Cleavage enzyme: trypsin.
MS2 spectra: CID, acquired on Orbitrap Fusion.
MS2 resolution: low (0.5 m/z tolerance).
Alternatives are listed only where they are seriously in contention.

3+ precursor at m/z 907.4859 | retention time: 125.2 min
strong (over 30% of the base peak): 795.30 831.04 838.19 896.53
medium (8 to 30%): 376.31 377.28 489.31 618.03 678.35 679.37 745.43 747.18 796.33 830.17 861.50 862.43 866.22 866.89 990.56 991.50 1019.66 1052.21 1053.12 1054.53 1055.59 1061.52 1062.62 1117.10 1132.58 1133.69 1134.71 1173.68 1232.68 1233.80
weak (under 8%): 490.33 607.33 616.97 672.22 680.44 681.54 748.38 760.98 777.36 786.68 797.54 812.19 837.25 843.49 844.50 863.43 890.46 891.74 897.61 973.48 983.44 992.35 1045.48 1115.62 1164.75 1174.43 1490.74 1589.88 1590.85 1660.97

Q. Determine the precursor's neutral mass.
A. M = (m/z − 1.00728) × 3 = 2719.436 Da.

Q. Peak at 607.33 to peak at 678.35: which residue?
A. The match is alanine (A): gap 71.02, residue mass 71.04.

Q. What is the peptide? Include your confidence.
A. [TMT6plex]-YLTAPSGVDVEQVAAENEELK[TMT6plex]
Reliability: very strong, 99%

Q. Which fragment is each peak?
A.
795.30: b13++
678.35: b4+
1133.69: b9+
376.31: y1+
861.50: y5+
866.22: b15++
489.31: y2+
1052.21: b18++
990.56: y6+
1061.52: y7+
679.37: b4+ isotope
1232.68: b10+
1132.58: y8+
747.18: y4+
1134.71: b9+ isotope
681.54: b11++
490.33: y2+ isotope
607.33: b3+

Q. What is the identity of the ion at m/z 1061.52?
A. The peak at m/z 1061.52 belongs to y7+, i.e. the last 7 residues (AENEELK), charge 1+.

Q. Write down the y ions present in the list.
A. y1, y2, y4, y5, y6, y7 and y8.

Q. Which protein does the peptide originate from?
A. c-Myc-binding protein (PAPYR_10314, A0ABQ8U8V4), residues 398 to 418.